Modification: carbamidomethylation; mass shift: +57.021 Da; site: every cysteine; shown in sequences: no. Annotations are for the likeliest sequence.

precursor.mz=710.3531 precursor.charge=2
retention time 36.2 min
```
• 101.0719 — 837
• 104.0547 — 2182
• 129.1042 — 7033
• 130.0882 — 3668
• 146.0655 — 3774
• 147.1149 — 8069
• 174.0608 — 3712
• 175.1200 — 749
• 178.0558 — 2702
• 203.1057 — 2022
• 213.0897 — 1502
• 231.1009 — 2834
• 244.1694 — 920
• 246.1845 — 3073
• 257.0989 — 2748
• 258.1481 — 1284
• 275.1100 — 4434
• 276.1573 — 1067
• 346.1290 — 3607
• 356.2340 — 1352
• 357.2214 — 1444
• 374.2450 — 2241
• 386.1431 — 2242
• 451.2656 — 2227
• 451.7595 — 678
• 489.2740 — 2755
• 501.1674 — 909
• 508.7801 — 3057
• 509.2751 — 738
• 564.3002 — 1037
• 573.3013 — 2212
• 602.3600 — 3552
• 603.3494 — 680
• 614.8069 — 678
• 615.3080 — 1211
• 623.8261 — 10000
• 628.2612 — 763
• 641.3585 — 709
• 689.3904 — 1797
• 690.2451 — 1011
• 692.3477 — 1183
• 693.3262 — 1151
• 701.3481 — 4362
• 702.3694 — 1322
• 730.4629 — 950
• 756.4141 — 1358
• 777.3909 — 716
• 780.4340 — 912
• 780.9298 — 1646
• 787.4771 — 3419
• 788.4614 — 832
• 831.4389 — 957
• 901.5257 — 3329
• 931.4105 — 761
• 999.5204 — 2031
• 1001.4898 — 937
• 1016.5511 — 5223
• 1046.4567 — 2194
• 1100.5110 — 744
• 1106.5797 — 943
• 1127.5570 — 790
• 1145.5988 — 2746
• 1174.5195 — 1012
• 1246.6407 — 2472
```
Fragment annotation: y1 +K 147.11; y2 +V 246.18; y3 +Q 374.25; y4 +D 489.27; y5 +L 602.36; y6 +K 730.46; y7 +G 787.48; y8 +N 901.53; y8²⁺ 451.27; y9 +D 1016.55; y9²⁺ 508.78; y10 +E 1145.60; y10²⁺ 573.30; y11 +T 1246.64; y11²⁺ 623.83; b1 +[Acetyl]-M 174.06; b2 +T 275.11; b6 690.25; b9 +KLD 1046.46; b10 +Q 1174.52; y1-H2O 129.10; y1-NH3 130.09; y3-H2O 356.23; y3-NH3 357.22; y9-NH3 999.52; y10-H2O²⁺ 564.30; y11-NH3²⁺ 615.31; b2-H2O 257.10; b3-H2O 386.14; b4-H2O 501.17; a1 146.07; parent-H2O²⁺ 701.35; int. TE-CO 203.11; int. TE-H2O 213.09; int. TE 231.10; int. TED 346.13; Imm-Q 101.07; Imm-M 104.05
Potential peptides:
#1 [Acetyl]-MTEDNGKLDQVK, 0.99
Mods: acetylation on the N-terminus | Share of listed intensity explained: 81% | Protein: CsbD family protein (CKN69_06385, A0A2R8A3H7) | Location: 1-12 | Precursor neutral mass: 1418.692 Da | Order not fixed by the main ion series: none

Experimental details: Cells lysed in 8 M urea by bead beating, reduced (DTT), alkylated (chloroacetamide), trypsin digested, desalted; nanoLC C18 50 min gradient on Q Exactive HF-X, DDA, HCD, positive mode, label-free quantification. Sample details: material: bacterial cells; medium: meat simulation medium; time: exponential growth phase. Enzyme used for proteolysis: trypsin. MS2 spectra: HCD, acquired on Q Exactive HF-X.